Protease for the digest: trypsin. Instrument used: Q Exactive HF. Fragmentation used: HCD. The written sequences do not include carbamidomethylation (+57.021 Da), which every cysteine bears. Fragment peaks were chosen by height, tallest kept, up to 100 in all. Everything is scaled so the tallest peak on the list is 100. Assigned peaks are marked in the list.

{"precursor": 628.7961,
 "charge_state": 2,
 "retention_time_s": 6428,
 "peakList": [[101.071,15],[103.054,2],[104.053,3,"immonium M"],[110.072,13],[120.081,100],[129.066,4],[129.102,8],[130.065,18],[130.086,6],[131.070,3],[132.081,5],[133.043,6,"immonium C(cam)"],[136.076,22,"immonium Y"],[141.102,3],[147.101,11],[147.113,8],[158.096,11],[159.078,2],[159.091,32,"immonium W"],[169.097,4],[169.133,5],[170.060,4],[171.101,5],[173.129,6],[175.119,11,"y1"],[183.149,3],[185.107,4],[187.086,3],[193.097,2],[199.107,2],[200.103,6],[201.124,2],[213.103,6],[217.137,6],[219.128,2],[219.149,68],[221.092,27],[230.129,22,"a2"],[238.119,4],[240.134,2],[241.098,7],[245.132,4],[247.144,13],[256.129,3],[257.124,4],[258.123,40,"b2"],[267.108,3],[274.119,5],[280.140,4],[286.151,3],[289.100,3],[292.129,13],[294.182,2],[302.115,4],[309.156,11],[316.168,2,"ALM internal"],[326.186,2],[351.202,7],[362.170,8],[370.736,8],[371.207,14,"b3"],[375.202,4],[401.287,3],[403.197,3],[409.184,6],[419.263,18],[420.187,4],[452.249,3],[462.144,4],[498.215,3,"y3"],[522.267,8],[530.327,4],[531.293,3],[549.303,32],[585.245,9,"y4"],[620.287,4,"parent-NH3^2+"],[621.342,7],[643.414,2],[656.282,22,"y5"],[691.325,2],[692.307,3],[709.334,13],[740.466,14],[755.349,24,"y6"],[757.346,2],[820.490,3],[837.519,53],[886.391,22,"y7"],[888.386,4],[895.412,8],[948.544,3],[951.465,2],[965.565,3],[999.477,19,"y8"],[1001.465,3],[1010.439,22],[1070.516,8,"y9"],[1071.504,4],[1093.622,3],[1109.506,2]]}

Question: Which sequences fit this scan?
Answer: WALMVASCYR
Match confidence: good
Probable second peptide in the scan: YGAQPPIELLR (2+), giving b2 = 221.09, b3 = 292.13, y3 = 401.29, b4 = 420.19, y4 = 530.33, y5 = 643.41, y6 = 740.47, y7 = 837.52